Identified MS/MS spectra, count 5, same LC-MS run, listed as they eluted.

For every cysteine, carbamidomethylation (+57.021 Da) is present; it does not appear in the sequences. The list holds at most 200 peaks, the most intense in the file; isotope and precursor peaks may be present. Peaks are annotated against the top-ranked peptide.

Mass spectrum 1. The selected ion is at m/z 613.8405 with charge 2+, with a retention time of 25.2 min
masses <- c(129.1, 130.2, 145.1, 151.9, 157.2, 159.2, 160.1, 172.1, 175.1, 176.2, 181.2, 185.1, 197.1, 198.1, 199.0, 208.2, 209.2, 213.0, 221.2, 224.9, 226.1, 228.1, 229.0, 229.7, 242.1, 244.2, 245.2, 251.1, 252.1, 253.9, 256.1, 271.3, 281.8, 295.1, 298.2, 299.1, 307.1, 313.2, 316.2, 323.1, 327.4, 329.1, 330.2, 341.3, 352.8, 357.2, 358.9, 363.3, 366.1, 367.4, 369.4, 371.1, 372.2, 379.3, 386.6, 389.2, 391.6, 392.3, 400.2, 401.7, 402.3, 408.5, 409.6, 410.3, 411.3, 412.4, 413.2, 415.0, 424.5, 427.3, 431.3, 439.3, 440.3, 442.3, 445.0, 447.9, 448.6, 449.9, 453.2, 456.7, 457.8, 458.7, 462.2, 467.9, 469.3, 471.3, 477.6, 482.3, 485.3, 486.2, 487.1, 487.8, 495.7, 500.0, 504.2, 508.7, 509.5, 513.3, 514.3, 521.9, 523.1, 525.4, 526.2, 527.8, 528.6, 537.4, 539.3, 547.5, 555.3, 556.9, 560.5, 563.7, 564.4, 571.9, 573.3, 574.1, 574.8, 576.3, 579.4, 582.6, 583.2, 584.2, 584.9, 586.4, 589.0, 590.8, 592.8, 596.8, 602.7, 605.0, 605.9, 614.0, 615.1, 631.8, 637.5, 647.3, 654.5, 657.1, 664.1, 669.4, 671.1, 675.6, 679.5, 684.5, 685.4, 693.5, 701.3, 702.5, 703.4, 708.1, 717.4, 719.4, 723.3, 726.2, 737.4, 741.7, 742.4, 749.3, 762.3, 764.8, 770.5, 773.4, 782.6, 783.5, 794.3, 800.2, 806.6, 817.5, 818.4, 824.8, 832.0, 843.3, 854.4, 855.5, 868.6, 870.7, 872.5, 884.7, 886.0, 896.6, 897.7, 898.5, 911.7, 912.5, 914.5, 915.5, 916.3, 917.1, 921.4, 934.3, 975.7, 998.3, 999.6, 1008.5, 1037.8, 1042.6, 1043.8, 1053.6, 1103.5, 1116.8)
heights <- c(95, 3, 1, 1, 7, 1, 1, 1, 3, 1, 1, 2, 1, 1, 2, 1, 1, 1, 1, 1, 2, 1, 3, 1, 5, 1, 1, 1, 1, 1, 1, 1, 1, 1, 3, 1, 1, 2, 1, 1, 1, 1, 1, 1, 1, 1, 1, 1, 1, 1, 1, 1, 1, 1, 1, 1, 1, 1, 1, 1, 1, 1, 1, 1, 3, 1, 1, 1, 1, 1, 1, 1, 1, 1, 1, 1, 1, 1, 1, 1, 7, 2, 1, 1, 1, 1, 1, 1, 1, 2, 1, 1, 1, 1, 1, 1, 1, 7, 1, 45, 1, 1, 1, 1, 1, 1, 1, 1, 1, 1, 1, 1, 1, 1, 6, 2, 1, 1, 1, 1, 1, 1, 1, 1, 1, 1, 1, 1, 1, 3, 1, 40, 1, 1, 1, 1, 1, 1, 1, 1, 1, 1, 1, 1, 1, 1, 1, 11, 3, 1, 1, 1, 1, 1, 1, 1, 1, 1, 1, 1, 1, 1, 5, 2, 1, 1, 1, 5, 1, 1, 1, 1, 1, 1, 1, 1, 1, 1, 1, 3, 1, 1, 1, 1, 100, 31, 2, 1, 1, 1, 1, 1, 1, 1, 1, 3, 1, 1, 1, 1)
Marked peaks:
- y1 +R, 175.1
- y5, 573.3
- y6 +E, 702.5
- y7 +D, 817.5
- y8 +P, 914.5
- y8^2, 457.8
- y9 +K, 1042.6
- y9^2, 521.9
- y8-H2O, 896.6
- prec-H2O^2, 605.0
- y5 iso1, 574.1
- y6 iso1, 703.4
- y7 iso1, 818.4
- y8-H2O iso1, 897.7
- y8 iso1, 915.5
- y9 iso1, 1043.8
Peptide call: ALKPDESPTLR (99%)
Molecular formula: C53H91N15O18
Theoretical neutral mass: 1225.6667 Da
Mass error: -0.2 ppm
Bond coverage: 6 of 10
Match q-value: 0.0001

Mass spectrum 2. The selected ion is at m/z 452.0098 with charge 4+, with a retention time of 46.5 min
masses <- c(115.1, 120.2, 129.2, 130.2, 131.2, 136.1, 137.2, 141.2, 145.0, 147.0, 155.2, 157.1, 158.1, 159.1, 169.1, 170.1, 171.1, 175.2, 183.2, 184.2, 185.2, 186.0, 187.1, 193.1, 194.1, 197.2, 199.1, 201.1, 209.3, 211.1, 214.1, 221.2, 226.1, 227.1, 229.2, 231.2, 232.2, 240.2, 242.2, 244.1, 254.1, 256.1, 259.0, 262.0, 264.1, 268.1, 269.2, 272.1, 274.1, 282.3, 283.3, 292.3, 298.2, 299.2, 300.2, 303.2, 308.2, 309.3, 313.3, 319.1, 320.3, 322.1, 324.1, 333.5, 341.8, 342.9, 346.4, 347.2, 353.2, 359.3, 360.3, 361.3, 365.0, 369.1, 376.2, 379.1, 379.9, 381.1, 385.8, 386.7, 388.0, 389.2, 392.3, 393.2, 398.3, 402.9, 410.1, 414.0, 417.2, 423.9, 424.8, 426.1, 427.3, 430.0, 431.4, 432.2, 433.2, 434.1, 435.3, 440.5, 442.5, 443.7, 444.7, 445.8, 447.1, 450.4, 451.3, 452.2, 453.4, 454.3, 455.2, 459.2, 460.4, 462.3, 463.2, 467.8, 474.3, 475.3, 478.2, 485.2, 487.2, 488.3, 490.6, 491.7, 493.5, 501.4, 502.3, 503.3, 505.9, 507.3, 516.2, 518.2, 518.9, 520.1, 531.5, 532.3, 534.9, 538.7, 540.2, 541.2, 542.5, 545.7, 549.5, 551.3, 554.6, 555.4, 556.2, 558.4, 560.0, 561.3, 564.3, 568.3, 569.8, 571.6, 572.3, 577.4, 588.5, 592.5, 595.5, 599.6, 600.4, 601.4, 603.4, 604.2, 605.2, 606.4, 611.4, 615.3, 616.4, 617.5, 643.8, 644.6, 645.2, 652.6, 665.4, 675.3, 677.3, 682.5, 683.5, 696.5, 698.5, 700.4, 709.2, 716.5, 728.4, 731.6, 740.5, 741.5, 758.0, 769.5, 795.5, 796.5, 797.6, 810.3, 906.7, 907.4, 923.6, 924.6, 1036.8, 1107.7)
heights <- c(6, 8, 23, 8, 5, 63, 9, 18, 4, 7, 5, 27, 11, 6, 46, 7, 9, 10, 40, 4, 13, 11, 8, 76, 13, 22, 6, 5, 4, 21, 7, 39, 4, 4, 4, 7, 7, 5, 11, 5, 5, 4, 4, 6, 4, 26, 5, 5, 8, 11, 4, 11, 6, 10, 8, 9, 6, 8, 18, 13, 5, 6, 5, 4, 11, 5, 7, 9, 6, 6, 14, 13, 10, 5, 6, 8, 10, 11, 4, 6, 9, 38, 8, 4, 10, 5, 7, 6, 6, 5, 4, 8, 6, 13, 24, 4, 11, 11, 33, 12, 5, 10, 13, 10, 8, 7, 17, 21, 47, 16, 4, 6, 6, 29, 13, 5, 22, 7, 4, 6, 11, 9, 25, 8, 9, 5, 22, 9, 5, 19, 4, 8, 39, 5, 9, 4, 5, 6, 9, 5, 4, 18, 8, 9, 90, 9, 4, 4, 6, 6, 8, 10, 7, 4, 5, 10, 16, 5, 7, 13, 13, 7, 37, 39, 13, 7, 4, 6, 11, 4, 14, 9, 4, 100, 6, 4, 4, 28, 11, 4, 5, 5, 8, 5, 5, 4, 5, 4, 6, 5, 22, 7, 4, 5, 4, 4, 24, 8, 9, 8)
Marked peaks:
- y2 +RK, 303.2
- y3 +G, 360.3
- y4 +A, 431.4
- y5 +H, 568.3
- y6 +N, 682.5
- y7 +I, 795.5
- y8 +Q, 923.6
- y8^2, 462.3
- y9^2 +I, 518.9
- y10 +A, 1107.7
- y10^2, 554.6
- y11^2 +V, 604.2
- y12^2 +P, 652.6
- y12^3, 435.3
- y13^2 +I, 709.2
- b2 +GY, 221.2
- b3 +A, 292.3
- b4 +P, 389.2
- b5 +I, 502.3
- b7 +PV, 698.5
- b8 +A, 769.5
- a2, 193.1
- a5, 474.3
- Y immonium, 136.1
- b5 iso1, 503.3
- y6 iso1, 683.5
- y7 iso1, 796.5
- y8 iso1, 924.6
Peptide call: GYAPIPVAIQINHAGRK (99%)
Molecular formula: C82H133N25O21
Theoretical neutral mass: 1804.0108 Da
Mass error: -0.4 ppm
Bond coverage: 14 of 16
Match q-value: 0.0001

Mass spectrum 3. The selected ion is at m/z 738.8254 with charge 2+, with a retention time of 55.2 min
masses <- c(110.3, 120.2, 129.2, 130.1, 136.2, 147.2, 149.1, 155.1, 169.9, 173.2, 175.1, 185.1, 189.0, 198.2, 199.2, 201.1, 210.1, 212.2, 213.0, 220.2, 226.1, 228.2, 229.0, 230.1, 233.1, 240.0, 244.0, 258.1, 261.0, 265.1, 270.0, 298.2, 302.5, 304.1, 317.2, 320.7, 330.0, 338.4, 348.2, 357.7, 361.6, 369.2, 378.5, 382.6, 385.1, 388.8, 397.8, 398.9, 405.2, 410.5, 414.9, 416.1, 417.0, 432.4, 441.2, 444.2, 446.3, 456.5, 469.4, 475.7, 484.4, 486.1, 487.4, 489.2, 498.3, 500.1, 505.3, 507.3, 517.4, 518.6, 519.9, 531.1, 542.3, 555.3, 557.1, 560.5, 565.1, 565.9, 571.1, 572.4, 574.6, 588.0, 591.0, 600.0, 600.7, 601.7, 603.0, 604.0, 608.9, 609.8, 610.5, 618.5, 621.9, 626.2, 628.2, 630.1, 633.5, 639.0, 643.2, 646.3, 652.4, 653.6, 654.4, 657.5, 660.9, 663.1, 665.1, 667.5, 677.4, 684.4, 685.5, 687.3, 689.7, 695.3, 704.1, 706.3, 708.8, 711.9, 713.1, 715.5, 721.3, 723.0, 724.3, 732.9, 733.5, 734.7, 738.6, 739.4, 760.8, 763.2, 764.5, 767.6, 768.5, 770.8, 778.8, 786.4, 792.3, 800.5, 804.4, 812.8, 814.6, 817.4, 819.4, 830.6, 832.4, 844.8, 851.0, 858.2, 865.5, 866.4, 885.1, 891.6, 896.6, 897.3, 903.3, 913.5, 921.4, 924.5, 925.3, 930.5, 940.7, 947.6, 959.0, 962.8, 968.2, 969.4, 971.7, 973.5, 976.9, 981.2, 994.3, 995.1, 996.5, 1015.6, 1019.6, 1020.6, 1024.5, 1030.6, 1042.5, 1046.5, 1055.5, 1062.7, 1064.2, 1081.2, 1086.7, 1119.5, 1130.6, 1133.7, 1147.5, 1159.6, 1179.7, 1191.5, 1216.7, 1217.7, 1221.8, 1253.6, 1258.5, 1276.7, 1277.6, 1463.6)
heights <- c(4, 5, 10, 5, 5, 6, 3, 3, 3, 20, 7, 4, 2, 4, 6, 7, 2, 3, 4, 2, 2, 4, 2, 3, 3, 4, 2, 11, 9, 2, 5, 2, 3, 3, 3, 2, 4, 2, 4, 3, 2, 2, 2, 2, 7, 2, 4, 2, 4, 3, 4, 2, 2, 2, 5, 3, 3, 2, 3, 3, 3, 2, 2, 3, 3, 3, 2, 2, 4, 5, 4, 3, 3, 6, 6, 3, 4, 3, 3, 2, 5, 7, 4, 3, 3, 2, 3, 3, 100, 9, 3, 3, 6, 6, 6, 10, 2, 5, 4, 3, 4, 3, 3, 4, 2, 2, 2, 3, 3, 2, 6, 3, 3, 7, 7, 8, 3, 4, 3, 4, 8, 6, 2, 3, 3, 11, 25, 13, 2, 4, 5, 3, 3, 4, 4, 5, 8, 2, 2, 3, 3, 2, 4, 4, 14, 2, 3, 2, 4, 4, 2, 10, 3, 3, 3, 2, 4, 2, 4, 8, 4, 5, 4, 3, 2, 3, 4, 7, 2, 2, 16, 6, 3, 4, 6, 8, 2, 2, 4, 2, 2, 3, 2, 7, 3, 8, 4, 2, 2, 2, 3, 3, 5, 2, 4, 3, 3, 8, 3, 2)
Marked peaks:
- y1 +R, 175.1
- y2 +E, 304.1
- y3 +T, 405.2
- y5 +QL, 646.3
- y6 +W, 832.4
- y9 +GDD, 1119.5
- y10^2 +P, 608.9
- b2 +ME, 261.0
- a2, 233.1
Peptide call: MEPGDDWQLTER (99%)
Molecular formula: C62H93N17O23S
Theoretical neutral mass: 1475.6351 Da
Mass error: +0.8 ppm
Bond coverage: 7 of 11
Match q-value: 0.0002

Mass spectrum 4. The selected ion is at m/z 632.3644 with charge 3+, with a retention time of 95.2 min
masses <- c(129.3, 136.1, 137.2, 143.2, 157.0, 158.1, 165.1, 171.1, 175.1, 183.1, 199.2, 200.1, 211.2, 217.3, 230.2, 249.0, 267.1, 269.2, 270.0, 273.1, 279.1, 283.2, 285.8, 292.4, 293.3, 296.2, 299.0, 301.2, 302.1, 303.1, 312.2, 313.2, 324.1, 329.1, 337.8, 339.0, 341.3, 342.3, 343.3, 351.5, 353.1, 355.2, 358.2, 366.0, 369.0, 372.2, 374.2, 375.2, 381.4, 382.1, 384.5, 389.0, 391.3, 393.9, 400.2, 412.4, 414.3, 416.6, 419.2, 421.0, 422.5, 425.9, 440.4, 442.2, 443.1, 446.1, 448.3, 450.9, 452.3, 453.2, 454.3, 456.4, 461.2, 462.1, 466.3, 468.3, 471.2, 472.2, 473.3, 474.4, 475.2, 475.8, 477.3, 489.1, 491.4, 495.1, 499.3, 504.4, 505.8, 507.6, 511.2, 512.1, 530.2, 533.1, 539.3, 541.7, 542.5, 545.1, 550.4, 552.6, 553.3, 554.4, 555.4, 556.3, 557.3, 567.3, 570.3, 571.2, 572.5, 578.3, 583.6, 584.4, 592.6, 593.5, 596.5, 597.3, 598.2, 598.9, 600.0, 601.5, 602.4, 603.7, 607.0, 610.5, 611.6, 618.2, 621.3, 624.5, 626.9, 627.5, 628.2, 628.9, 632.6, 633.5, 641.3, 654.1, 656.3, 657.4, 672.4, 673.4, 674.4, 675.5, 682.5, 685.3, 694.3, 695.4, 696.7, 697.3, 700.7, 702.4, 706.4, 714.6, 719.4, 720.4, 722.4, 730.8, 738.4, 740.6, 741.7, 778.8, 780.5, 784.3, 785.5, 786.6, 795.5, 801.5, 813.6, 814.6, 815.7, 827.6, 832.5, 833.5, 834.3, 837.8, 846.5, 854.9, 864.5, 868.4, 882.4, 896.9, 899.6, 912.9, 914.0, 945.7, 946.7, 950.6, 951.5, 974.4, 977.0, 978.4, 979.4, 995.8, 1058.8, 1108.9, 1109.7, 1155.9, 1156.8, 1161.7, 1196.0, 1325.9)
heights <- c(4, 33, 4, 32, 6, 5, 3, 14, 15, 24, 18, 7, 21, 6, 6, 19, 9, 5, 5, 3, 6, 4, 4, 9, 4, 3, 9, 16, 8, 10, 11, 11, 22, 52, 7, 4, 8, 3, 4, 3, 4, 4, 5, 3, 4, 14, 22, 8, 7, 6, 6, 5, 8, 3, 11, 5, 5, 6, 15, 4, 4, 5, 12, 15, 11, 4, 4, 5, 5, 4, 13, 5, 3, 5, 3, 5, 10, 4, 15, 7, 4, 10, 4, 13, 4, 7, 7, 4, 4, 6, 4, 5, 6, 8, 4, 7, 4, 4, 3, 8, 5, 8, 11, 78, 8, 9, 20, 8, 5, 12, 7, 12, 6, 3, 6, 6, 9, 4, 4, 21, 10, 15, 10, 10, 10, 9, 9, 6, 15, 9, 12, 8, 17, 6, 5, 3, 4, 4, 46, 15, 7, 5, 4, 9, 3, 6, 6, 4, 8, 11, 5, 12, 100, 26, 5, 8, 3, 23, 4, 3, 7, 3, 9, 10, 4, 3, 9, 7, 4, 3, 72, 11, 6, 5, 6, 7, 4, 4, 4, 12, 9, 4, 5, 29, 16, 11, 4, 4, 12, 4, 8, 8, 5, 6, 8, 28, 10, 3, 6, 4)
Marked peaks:
- y1 +R, 175.1
- y3 +PG, 329.1
- y4 +I, 442.2
- y5 +N, 556.3
- y6 +Y, 719.4
- y7 +I, 832.5
- y8 +I, 945.7
- y8^2, 473.3
- y10 +PI, 1155.9
- y10^2, 578.3
- y12 +GI, 1325.9
- b2 +AV, 171.1
- b4 +ND, 400.2
- b5 +A, 471.2
- b6 +V, 570.3
- b7 +G, 627.5
- b9^2 +IP, 419.2
- b10 +I, 950.6
- b10^2, 475.8
- y6-NH3, 702.4
- b3-H2O, 267.1
- b5-NH3, 454.3
- a2, 143.2
- Y immonium, 136.1
- b5 iso1, 472.2
- y5 iso1, 557.3
- b6 iso1, 571.2
- y6 iso1, 720.4
- y7 iso1, 833.5
- y8 iso1, 946.7
- b10 iso1, 951.5
- y10 iso1, 1156.8
Peptide call: AVNDAVGIPIIIYNIPGR (99%)
Molecular formula: C87H143N23O24
Theoretical neutral mass: 1894.0676 Da
Mass error: +2.0 ppm
Bond coverage: 14 of 17
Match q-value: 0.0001

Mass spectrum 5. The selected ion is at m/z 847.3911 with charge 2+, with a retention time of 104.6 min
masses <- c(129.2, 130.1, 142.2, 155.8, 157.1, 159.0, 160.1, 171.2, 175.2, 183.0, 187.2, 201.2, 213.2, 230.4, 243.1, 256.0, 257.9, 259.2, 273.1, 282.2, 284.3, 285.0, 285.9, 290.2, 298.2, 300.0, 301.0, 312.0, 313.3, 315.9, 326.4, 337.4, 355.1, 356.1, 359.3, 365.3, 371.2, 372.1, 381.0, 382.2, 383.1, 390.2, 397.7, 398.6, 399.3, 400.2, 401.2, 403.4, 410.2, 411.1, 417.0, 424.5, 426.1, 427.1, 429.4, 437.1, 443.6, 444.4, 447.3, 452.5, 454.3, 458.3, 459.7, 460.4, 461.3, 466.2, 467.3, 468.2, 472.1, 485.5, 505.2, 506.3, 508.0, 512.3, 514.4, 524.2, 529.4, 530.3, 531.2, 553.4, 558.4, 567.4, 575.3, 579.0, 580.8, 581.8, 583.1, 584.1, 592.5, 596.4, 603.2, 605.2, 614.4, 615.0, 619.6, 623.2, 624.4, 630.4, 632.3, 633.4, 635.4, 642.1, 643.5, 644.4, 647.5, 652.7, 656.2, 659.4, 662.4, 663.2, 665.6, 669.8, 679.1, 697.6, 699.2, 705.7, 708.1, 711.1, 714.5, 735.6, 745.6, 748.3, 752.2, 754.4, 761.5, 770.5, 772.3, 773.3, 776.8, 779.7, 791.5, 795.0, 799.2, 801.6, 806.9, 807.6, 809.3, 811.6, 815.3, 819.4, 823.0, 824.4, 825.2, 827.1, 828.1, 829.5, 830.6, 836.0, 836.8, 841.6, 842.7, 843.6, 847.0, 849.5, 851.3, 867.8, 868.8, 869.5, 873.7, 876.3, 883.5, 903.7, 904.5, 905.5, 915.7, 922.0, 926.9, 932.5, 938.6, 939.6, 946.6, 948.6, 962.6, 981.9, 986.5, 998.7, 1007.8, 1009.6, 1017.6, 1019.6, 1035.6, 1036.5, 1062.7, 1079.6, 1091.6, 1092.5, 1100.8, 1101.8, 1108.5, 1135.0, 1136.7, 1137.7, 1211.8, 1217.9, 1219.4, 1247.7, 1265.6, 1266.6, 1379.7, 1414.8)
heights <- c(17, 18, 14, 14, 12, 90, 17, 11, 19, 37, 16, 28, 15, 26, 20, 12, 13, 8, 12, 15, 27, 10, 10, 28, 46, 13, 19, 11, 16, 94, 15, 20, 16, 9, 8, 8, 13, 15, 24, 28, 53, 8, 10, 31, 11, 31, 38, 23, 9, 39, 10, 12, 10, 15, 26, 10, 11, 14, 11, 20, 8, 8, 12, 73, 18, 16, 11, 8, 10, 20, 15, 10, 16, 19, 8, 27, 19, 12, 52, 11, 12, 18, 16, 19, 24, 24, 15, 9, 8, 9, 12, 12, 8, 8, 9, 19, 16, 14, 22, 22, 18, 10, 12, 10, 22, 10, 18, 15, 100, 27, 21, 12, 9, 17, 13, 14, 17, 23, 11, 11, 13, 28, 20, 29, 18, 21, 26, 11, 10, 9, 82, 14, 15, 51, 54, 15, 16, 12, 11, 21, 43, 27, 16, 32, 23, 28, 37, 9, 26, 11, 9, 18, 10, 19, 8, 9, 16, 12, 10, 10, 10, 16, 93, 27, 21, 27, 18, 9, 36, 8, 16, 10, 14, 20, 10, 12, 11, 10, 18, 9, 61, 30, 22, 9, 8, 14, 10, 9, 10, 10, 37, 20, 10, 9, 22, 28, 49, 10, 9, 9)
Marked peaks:
- y1 +R, 175.2
- y2 +D, 290.2
- y3 +L, 403.4
- y4 +G, 460.4
- y5 +A, 531.2
- y6 +M, 662.4
- y7 +E, 791.5
- y8 +L, 904.5
- y9 +M, 1035.6
- y10 +T, 1136.7
- y11 +E, 1265.6
- b2 +EA, 201.2
- b4 +DI, 429.4
- b5 +E, 558.4
- b6 +T, 659.4
- b2-H2O, 183.0
- b3-H2O, 298.2
- b4-H2O, 411.1
- y4 iso1, 461.3
- y6 iso1, 663.2
- y8 iso1, 905.5
- y9 iso1, 1036.5
- y10 iso1, 1137.7
- y11 iso1, 1266.6
Peptide call: EADIETMLEMAGLDR (99%)
Molecular formula: C69H116N18O27S2
Theoretical neutral mass: 1692.7699 Da
Mass error: -1.3 ppm
Bond coverage: 12 of 14
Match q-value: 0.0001

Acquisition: The analysed material came from Methylorubrum extorquens PA1. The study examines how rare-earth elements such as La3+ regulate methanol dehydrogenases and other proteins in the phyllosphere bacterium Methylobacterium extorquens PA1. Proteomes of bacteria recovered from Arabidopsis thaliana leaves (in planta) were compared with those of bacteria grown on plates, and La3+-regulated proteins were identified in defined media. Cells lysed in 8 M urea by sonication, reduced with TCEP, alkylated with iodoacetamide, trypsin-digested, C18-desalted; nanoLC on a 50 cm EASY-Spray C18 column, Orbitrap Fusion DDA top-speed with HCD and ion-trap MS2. Sample conditions: strain: PA1; material: bacterial cells; setting: in planta (Arabidopsis thaliana phyllosphere). The sample was digested using trypsin. The instrument was Orbitrap Fusion, and the fragmentation method was HCD. The fragment scans are low resolution (about ±0.5 m/z).